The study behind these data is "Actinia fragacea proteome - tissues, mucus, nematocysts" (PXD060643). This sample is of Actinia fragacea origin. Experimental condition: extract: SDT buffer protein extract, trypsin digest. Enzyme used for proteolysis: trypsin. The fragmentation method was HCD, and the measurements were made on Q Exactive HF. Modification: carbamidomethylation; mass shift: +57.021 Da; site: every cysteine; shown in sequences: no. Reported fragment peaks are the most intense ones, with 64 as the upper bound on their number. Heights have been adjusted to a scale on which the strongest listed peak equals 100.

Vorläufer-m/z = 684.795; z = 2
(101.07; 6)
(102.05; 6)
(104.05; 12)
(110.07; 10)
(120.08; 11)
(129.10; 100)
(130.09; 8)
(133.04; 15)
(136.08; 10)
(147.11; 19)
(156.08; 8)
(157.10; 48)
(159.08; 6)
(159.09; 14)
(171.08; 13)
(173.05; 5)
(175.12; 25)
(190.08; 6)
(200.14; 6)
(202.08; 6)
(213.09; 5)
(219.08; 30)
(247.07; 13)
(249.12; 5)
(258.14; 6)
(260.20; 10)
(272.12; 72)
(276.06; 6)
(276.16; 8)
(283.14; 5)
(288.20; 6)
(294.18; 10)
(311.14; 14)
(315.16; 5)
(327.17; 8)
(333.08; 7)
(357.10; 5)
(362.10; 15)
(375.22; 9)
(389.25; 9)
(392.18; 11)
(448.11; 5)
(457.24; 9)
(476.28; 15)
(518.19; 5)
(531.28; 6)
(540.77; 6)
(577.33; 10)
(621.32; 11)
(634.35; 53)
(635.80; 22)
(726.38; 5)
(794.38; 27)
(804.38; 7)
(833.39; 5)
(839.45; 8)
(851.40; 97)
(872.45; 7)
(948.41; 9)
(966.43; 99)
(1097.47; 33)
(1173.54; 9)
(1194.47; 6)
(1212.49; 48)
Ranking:
1) GVDMDGCGTSTIR [firm]
Molecular formula: C52H89N17O22S2; Monoisotopic mass: 1367.5809 Da; Explained intensity: 70%; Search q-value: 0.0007; Neutral mass: 1367.575 Da; Order taken from the database: G1-V2
Peaks accounted for:
y1+: 175.12
y2+: 288.20
y3+: 389.25
y4+: 476.28
y5+: 577.33
y6+: 634.35
y7+: 794.38
y8+: 851.40
y9+: 966.43
y10+: 1097.47
y11+: 1212.49
b2+: 157.10
b3+: 272.12
b5+: 518.19
b12+: 1194.47
y8-H2O+: 833.39
y9-H2O+: 948.41
a2+: 129.10
int(GT): 159.08
int(DG): 173.05
int(DM-CO): 219.08
int(DM): 247.07
int(DGC): 333.08
int(DMD): 362.10
imm M: 104.05
imm C(cam): 133.04